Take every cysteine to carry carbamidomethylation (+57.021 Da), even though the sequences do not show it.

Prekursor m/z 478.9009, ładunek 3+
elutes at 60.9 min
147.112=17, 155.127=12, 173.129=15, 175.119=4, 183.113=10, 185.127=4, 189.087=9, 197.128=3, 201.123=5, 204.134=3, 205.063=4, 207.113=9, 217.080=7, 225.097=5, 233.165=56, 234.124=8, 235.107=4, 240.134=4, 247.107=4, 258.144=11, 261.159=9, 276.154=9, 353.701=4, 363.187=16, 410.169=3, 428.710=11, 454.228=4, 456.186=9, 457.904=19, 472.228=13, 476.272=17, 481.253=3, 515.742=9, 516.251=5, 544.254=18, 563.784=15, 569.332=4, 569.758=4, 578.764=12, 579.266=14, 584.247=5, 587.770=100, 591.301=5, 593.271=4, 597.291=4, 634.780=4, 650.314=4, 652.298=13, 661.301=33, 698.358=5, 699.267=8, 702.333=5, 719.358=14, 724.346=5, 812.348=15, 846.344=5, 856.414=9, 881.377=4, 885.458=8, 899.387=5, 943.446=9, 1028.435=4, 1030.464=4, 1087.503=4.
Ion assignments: {"147.112": "y(1)", "173.129": "internal LS-CO", "183.113": "internal LS-H2O", "189.087": "internal SQ[Deamidated]-CO", "201.123": "internal LS", "207.113": "internal FS-CO", "217.080": "internal SQ[Deamidated]", "225.097": "internal SH", "233.165": "a(2)", "235.107": "internal FS", "258.144": "y(2)-H2O", "261.159": "b(2)", "276.154": "y(2)", "363.187": "y(3)", "428.710": "y(7)++", "472.228": "y(8)++", "476.272": "y(4)", "515.742": "y(9)++", "544.254": "y(10)++", "578.764": "y(11)-H2O++", "579.266": "y(11)-H2O++ M+1", "587.770": "y(11)++", "591.301": "y(5)", "652.298": "y(12)-H2O++", "661.301": "y(12)++", "702.333": "y(6)-NH3", "719.358": "y(6)", "856.414": "y(7)", "943.446": "y(8)", "1030.464": "y(9)", "1087.503": "y(10)"}
Possible identities:
* IFSGSSHQDLSQ[Deamidated]K	0.99
Chemical formula: C61H95N17O23 | Calculated mass: 1433.6787 Da | Precursor error: +1.5 ppm | Cleavages seen: 12 of 12

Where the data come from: Organism of origin: Homo sapiens. The digest was prepared with trypsin. These are HCD spectra.